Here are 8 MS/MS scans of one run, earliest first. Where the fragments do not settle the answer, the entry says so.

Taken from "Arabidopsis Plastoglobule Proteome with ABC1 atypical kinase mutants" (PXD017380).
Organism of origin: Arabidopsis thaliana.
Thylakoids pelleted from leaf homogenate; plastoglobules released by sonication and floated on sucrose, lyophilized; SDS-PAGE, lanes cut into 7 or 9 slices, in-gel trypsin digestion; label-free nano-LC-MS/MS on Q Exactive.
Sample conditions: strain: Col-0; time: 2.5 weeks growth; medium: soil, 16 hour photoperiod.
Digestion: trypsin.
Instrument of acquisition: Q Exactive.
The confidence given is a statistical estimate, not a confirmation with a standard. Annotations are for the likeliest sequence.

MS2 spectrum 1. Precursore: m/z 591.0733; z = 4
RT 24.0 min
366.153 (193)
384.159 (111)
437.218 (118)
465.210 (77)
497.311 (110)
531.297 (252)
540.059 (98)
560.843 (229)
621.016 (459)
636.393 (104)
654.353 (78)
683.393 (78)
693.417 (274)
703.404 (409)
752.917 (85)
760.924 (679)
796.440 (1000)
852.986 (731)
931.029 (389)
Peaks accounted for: 693.417 is y5; 560.843 is y9^2; 703.404 is y12^2; 760.924 is y13^2; 796.440 is y14^2; 531.297 is y14^3; 852.986 is y15^2; 931.029 is y17^2; 621.016 is y17^3; 384.159 is b4-H2O
Putative peptide: EGQSVGVIADGIDKNGKPHK[Carbamidomethyl]VR
Posterior probability: 0.20
Competing matches: EGQSVGVIADGIDKNGKPH[Carbamidomethyl]KVR (0.15)
The site of the modification is ambiguous.

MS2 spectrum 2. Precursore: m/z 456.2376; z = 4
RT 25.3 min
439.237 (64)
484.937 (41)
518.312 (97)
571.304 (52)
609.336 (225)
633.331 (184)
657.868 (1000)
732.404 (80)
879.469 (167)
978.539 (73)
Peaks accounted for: 518.312 is y4; 633.331 is y5; 732.404 is y6; 879.469 is y7; 978.539 is y8; 609.336 is y11^2; 657.868 is y12^2; 571.304 is internal-PHPPAA
Putative peptide: ASDPHPPAAVFVDKNTR
Posterior probability: 0.90

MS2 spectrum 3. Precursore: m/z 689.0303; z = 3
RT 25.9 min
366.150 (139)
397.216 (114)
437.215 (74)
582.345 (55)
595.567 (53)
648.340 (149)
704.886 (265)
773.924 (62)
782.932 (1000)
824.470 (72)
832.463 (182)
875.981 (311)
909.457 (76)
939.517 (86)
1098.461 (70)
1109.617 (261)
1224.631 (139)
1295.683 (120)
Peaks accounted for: 397.216 is y3; 582.345 is y5; 824.470 is y7; 939.517 is y8; 1109.617 is y10; 1224.631 is y11; 1295.683 is y12; 648.340 is y12^2; 704.886 is y13^2; 782.932 is y15^2; 832.463 is y16^2; 875.981 is y17^2; 773.924 is y15-H2O^2
Putative peptide: EGQSVGVIADGIDKNGKPH[Oxidation]K
Posterior probability: 0.45
Competing matches: EGQSVGVIADGIDKNGKP[Oxidation]HK (0.30)
The site of the modification is ambiguous.

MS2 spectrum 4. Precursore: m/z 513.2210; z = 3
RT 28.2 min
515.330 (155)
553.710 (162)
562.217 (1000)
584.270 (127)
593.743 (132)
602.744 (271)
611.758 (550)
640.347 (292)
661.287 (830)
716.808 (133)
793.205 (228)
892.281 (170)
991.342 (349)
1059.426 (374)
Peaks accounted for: none made
Putative peptide: no peptide assigned

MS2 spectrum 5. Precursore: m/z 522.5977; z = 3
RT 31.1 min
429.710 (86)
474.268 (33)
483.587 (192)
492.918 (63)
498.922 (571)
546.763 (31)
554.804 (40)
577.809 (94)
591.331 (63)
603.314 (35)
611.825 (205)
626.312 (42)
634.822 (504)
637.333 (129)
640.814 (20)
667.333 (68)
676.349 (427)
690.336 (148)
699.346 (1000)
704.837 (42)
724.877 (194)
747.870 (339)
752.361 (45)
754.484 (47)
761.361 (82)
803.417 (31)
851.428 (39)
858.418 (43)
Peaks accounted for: 474.268 is y4; 637.333 is y5; 752.361 is y6; 851.428 is y7; 577.809 is y9^2; 634.822 is y10^2; 699.346 is y11^2; 747.870 is y12^2; 546.763 is b9^2; 626.312 is y10-NH3^2; 690.336 is y11-H2O^2
Putative peptide: APENFRVDYAIS[Formyl]R
Posterior probability: 0.85

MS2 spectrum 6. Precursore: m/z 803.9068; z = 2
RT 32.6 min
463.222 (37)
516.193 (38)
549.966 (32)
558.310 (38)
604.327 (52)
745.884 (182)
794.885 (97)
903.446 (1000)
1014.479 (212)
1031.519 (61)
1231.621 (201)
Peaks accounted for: 604.327 is y6; 903.446 is y9; 1031.519 is y10; 1231.621 is y12; 463.222 is b4; 1014.479 is y10-NH3; 516.193 is internal-PSDTD
Putative peptide: VFESLQPSDTDLGAK
Posterior probability: 0.90

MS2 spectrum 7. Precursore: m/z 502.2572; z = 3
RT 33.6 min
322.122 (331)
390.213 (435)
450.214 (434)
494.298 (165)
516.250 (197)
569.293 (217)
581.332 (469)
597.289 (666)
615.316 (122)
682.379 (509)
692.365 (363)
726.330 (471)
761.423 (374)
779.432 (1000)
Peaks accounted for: 494.298 is y4; 581.332 is y5; 682.379 is y6; 779.432 is y7; 450.214 is b3; 597.289 is b4; 726.330 is b5; 761.423 is y7-H2O; 569.293 is a4
Putative peptide: K[Methyl]FC[Carbamidomethyl]FEPTSFTVK
Posterior probability: 0.80

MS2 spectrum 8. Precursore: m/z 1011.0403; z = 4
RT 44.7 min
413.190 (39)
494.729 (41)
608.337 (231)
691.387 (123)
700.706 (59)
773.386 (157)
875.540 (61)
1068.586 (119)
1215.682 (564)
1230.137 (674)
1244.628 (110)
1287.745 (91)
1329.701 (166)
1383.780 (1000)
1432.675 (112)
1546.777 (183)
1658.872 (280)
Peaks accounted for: 875.540 is y8; 1215.682 is y11; 608.337 is y11^2; 1383.780 is y13; 1432.675 is b14; 773.386 is b15^2; 1658.872 is b16; 1230.137 is b23^2; 1068.586 is y20-NH3^2
Putative peptide: GLSVSSDTRAEISELITQLESKNPTPAPNEALFLLNGK with an M+1 precursor
Posterior probability: 0.60